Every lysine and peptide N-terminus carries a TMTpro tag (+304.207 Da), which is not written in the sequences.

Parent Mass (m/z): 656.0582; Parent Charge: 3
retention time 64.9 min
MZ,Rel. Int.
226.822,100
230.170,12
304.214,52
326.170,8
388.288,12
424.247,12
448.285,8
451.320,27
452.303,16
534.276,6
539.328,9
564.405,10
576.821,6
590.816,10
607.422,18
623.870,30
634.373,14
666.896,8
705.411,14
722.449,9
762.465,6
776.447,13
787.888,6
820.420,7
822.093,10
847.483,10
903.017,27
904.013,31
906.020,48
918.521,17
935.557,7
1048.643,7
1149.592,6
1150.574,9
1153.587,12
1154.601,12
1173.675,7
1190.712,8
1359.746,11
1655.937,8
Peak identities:
304.214 → y2^2+
607.422 → y2
918.521 → b7
705.411 → b4
634.373 → b3
776.447 → b5
424.247 → y5-17^2+
1359.746 → b12
847.483 → b6
722.449 → y3
666.896 → y11^2+
1190.712 → y9
1048.643 → y7
1173.675 → b10
935.557 → y6
Candidates, best first:
* TLDAAAALAAAN(deam)KR: firm, 99%
Calculated mass: 1965.1504 Da | Mass error: +1.2 ppm | Intensity explained: 32% | Precursor neutral mass: 1965.153 Da | Stretches of unproven order: T1-D3, K13-R14

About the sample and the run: Proteolysis was carried out with trypsin. The instrument used was Orbitrap Fusion Lumos.